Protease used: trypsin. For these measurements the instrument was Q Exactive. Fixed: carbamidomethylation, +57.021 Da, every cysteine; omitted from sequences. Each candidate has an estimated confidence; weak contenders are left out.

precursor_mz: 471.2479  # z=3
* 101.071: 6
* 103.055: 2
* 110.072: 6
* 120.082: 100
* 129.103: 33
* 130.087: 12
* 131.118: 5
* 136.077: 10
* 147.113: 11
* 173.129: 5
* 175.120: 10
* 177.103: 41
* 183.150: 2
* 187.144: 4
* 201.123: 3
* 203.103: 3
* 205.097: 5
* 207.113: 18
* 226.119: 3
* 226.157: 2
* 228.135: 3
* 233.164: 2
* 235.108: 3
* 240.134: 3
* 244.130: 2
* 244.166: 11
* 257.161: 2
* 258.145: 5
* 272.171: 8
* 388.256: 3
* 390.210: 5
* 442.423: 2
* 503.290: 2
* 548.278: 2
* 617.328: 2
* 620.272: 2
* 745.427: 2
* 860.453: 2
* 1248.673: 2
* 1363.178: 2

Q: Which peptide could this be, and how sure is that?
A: GFISFDKNDLQK (prob. 99%)

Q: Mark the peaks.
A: 101.071 = immonium Q, 120.082 = immonium F, 129.103 = y1-H2O, 130.087 = y1-NH3, 147.113 = y1, 173.129 = internal IS-CO, 177.103 = a2, 201.123 = internal IS, 205.097 = b2, 207.113 = internal SF-CO, 235.108 = internal SF, 244.130 = internal DK, 257.161 = y2-H2O, 258.145 = y2-NH3, 388.256 = y3, 503.290 = y4, 617.328 = y5, 745.427 = y6, 860.453 = y7

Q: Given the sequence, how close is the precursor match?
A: m/z calculated: 471.2454. Resulting error: +5.3 ppm.

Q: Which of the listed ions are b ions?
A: b2.

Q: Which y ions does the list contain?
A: y1, y3, y4, y5, y6 and y7.

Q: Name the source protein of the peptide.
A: Phosphoribosylformylglycinamidine synthase (TPHV1_270015, A0A0B7GUA7, Treponema phagedenis), residues 165 to 176; the same sequence is also encoded elsewhere (other genes: 1).